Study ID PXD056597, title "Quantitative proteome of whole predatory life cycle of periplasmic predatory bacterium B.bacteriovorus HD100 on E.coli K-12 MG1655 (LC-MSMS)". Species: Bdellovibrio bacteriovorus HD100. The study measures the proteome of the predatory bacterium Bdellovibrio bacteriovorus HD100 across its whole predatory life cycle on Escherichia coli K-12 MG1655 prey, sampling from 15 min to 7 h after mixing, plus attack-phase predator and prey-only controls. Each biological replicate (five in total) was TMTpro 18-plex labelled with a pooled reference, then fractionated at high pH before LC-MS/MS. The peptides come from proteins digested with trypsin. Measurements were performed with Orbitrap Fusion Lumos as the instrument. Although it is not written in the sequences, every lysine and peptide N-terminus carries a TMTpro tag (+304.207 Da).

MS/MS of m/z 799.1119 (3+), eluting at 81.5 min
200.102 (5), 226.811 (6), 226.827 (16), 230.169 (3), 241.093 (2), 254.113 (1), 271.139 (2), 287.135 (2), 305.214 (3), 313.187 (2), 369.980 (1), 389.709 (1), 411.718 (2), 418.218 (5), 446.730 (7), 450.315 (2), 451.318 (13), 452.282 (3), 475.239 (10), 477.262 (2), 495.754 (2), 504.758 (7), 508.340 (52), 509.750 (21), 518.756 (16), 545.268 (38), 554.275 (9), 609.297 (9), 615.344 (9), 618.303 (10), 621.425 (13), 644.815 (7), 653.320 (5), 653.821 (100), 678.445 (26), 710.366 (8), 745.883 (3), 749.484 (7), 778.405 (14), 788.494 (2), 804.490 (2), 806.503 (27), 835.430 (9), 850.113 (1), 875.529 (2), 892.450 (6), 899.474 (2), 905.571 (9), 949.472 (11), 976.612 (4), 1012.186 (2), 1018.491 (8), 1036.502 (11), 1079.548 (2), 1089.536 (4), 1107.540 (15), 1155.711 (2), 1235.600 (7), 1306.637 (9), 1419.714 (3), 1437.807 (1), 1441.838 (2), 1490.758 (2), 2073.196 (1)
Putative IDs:
  FYYGGGSAQALAVGAGLGK	0.99
Modifications: only the fixed ones; Formula: C98[13C]14H173N23[15N]4O30; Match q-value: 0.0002; Observed mass: 2394.314 Da
Labelled peaks:
200.102 5 int. AQ
226.811 6 unknown
226.827 16 unknown
230.169 3 unknown
241.093 2 unknown
254.113 1 unknown
271.139 2 int. AQA
287.135 2 int. SAQ
305.214 3 cleaved tag
313.187 2 int. QAL
369.980 1 unknown
389.709 1 unknown
411.718 2 unknown
418.218 5 unknown
446.730 7 unknown
450.315 2 unknown
451.318 13 y1
452.282 3 b1
475.239 10 unknown
477.262 2 unknown
495.754 2 unknown
504.758 7 unknown
508.340 52 y2
509.750 21 unknown
518.756 16 unknown
545.268 38 unknown
554.275 9 unknown
609.297 9 unknown
615.344 9 b2
618.303 10 unknown
621.425 13 y3
644.815 7 unknown
653.320 5 unknown
653.821 100 unknown
678.445 26 y4
710.366 8 unknown
745.883 3 unknown
749.484 7 y5
778.405 14 b3
788.494 2 unknown
804.490 2 unknown
806.503 27 y6
835.430 9 b4
850.113 1 unknown
875.529 2 unknown
892.450 6 b5
899.474 2 unknown
905.571 9 y7
949.472 11 b6
976.612 4 y8
1012.186 2 unknown
1018.491 8 b7-H2O
1036.502 11 b7
1079.548 2 a8
1089.536 4 b8-H2O
1107.540 15 b8
1155.711 2 unknown
1235.600 7 b9
1306.637 9 b10
1419.714 3 b11
1437.807 1 unknown
1441.838 2 unknown
1490.758 2 b12
2073.196 1 unknown